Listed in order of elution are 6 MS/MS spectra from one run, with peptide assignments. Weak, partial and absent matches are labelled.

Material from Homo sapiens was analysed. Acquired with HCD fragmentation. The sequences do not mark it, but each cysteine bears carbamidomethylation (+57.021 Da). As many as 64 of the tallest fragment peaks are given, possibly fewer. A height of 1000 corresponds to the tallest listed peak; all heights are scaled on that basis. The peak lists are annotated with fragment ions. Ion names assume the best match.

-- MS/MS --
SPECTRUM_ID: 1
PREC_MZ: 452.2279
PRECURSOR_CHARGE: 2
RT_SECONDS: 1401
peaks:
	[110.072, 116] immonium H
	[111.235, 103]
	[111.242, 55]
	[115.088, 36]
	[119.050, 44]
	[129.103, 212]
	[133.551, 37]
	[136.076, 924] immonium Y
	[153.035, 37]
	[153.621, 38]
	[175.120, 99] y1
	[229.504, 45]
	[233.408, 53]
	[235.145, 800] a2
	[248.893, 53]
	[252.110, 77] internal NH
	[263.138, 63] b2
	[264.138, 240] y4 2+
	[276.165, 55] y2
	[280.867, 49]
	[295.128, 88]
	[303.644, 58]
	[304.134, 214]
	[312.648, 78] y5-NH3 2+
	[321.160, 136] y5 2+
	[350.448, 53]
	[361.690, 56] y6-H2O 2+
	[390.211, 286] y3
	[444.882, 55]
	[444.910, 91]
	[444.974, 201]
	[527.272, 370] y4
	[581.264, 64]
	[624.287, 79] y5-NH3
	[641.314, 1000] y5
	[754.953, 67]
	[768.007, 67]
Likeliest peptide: YVNHNTR
Match confidence: very high
Molecular formula: C38H58N14O12
Calculated monoisotopic mass: 902.4359 Da
Share of listed intensity explained: 72%
Cleavages seen: 5 of 6

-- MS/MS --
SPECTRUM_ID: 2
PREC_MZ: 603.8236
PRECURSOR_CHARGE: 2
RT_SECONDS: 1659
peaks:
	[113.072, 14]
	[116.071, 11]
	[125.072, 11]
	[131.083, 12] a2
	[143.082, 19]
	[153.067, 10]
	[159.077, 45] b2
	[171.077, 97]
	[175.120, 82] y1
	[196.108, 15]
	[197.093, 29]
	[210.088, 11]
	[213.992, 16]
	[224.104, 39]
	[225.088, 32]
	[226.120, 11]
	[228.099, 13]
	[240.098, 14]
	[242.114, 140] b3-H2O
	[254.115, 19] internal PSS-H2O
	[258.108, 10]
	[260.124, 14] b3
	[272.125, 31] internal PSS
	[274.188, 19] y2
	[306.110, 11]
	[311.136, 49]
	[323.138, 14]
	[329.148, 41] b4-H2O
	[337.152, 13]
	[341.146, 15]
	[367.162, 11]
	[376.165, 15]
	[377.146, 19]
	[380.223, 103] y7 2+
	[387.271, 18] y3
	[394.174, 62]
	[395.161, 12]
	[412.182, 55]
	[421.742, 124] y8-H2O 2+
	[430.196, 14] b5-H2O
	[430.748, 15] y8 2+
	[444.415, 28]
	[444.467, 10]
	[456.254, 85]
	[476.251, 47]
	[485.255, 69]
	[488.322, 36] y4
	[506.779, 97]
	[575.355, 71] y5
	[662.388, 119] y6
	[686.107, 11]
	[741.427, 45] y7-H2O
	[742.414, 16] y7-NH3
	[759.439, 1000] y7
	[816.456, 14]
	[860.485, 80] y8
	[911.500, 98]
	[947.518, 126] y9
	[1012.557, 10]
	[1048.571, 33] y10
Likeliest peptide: ASTSTPSSTLVR
Match confidence: very high
Molecular formula: C49H87N15O20
Calculated monoisotopic mass: 1205.6252 Da
Share of listed intensity explained: 67%
Cleavages seen: 10 of 11

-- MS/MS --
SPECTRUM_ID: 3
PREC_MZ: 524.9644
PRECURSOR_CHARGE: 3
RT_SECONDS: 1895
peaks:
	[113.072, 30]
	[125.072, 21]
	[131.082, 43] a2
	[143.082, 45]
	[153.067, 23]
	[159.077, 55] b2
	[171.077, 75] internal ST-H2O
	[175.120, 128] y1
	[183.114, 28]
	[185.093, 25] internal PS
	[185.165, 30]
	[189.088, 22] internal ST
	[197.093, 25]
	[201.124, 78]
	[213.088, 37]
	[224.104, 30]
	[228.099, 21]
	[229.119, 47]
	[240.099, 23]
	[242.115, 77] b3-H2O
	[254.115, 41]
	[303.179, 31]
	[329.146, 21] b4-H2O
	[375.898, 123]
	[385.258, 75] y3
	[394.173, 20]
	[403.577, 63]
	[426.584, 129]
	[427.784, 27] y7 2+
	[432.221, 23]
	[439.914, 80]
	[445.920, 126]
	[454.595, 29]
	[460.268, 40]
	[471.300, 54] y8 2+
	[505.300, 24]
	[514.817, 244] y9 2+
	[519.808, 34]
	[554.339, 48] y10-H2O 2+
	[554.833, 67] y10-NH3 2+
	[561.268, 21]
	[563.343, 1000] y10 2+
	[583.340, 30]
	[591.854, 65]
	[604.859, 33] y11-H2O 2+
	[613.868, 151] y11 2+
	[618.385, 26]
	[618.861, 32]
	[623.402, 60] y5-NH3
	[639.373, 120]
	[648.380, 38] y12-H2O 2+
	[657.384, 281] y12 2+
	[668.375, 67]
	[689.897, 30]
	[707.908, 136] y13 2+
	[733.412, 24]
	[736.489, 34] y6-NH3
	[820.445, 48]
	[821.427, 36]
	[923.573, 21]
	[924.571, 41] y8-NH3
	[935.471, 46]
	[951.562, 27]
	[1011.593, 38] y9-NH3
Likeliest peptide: ASTSTPSSTLVRPIR
Match confidence: very high
Molecular formula: C66H117N21O23
Calculated monoisotopic mass: 1571.8631 Da
Share of listed intensity explained: 61%
Cleavages seen: 9 of 14

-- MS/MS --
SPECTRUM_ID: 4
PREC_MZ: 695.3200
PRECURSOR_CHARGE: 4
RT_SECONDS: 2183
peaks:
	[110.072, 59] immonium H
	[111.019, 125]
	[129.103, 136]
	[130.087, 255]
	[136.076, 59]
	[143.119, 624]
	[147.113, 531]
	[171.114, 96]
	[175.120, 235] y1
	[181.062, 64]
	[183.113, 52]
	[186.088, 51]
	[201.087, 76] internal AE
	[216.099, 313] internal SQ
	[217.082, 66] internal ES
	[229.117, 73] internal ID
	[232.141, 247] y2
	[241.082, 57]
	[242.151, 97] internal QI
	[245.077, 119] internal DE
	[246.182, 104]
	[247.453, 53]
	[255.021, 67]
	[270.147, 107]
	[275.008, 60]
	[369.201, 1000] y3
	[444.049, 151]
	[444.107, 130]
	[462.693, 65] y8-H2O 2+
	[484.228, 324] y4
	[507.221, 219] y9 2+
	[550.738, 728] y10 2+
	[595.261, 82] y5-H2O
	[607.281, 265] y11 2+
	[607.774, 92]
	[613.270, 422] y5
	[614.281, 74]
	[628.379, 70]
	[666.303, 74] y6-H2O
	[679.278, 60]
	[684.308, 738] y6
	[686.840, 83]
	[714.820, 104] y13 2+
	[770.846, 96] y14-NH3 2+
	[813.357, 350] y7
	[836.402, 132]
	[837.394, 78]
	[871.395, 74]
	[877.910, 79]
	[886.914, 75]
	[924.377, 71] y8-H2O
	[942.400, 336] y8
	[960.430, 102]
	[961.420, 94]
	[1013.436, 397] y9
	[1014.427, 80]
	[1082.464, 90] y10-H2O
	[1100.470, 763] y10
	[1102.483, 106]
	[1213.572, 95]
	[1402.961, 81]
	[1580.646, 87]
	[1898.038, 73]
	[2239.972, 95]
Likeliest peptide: IFATR(cit)RSCIDESQISAEEAEDHGR
Match confidence: very low
Next best: IFATRRSCIDESQISAEEAEDHGR picked at isotope +1, very low; IFATRR(cit)SCIDESQISAEEAEDHGR, very low

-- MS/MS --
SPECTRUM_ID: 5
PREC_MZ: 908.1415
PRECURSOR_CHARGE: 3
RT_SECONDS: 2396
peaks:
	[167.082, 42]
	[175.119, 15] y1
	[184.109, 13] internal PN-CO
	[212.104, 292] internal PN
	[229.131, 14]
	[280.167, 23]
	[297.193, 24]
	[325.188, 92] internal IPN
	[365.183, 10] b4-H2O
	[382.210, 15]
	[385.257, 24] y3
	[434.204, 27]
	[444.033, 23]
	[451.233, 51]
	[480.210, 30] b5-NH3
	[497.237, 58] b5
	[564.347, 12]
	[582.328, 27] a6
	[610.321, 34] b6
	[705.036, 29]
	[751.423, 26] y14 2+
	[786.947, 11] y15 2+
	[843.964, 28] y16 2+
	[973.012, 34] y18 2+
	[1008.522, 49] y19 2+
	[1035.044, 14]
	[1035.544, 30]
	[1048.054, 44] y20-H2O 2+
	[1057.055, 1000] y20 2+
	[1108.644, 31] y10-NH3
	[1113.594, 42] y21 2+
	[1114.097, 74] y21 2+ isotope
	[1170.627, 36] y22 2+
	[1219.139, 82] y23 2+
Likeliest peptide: GDIPNIPAEENASTSTPSSTLVRPIR
Match confidence: high
Molecular formula: C115H192N34O42
Calculated monoisotopic mass: 2721.3933 Da
Share of listed intensity explained: 87%
Cleavages seen: 11 of 25

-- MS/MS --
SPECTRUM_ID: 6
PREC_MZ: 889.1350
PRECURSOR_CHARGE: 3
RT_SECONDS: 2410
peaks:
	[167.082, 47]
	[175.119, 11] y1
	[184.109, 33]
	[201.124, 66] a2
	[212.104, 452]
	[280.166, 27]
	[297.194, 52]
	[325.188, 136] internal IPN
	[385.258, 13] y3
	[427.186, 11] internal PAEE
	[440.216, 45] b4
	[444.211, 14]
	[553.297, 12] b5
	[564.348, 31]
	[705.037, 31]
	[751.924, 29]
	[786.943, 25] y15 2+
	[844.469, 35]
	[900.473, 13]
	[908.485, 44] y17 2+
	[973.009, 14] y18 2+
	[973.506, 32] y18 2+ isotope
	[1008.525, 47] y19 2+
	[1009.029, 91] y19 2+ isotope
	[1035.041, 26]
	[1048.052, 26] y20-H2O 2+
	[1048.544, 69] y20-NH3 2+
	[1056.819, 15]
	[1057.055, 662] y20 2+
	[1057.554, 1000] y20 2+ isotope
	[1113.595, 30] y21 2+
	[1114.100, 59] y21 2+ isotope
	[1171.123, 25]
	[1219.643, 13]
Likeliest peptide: DIPNIPAEENASTSTPSSTLVRPIR
Match confidence: high
Molecular formula: C113H189N33O41
Calculated monoisotopic mass: 2664.3719 Da
Share of listed intensity explained: 74%
Cleavages seen: 8 of 24